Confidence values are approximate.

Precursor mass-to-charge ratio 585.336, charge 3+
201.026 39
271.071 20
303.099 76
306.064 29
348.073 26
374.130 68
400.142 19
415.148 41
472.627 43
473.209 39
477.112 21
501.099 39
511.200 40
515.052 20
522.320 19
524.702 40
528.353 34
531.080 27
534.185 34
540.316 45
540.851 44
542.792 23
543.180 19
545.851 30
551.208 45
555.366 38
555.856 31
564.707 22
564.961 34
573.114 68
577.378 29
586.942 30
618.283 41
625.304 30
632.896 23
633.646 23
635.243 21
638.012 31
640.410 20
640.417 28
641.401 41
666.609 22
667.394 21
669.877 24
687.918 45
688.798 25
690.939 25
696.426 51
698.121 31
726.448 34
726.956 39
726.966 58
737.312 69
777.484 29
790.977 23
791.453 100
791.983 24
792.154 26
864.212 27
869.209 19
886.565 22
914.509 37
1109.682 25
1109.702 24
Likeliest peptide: (+42.01)-MEAVPEKKKKVATVPG - highly likely, 90%
Mods: acetylation on the N-terminus; Monoisotopic mass: 1752.9808 Da; Share of listed intensity explained: 20%; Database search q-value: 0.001; Protein match: Large ribosomal subunit protein uL30 (Rpl7, P14148); Protein positions: 1-16; Species: Mus musculus
Explained peaks:
528.353: y10++
641.401: y12++
690.939: y13++
726.448: y14++
790.977: y15++
303.099: b2
473.209: b4
791.453: b14++
632.896: y12-NH3++
726.956: y14++ M+1

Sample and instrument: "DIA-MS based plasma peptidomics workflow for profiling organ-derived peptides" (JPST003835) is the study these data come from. The sample is from Mus musculus. Experimental condition: material: kidney; extract: endogenous peptide extract. No protease was added before measurement. The experiment used timsTOF HT as its mass spectrometer.